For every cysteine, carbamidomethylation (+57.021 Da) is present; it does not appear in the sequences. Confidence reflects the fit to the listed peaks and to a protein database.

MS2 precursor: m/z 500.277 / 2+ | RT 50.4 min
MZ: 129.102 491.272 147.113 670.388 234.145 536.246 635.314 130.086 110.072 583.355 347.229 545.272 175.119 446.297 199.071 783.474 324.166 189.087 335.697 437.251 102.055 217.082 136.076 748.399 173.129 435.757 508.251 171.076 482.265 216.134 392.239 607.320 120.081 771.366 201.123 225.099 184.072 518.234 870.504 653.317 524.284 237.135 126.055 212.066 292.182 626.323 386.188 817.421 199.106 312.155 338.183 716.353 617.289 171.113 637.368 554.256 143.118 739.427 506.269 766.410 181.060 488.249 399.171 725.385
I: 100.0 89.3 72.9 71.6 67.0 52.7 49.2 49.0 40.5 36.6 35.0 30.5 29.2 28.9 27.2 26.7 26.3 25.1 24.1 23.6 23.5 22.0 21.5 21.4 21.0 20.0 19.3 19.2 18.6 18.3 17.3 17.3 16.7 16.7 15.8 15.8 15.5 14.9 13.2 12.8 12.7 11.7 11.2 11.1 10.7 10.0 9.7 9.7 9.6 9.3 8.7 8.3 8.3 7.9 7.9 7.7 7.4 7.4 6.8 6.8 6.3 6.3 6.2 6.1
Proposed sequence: ESLSHVLSK
Posterior probability: 99%
Alternatives: none close
Chemical formula: C43H74N12O15; Calculated mass: 998.5397 Da; Share of listed intensity explained: 74%; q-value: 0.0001; Source protein: 2-acylglycerol O-acyltransferase 1 (Mogat1, Q91ZV4); Protein positions: 167-175; Species: Mus musculus; Precursor neutral mass: 998.539 Da
Ion assignments: y1+ +K at 147.113, y2+ +S at 234.145, y3+ +L at 347.229, y4+ +V at 446.297, y5+ +H at 583.355, y5++ at 292.182, y6+ +S at 670.388, y6++ at 335.697, y7+ +L at 783.474, y7++ at 392.239, y8+ +S at 870.504, y8++ at 435.757, b2+ +ES at 217.082, b5+ +LSH at 554.256, b7+ +VL at 766.410, y1-H2O+ at 129.102, y1-NH3+ at 130.086, y2-H2O+ at 216.134, b2-H2O+ at 199.071, b3-H2O+ at 312.155, b5-H2O+ at 536.246, b6-H2O+ at 635.314, b7-H2O+ at 748.399, a1+ at 102.055, a2+ at 189.087, precursor-H2O++ at 491.272, internal-SL-CO at 173.129, internal-SL at 201.123, internal-SH at 225.099, internal-HV at 237.135, internal-SHV at 324.166, internal-LSH at 338.183, internal-LSHV at 437.251, immonium H at 110.072

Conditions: Sample origin: Mus musculus. Conditions of this sample: genotype: wild type; material: kidney; extract: integral membrane fraction (carbonate-extracted); time: adult. The digestion used trypsin.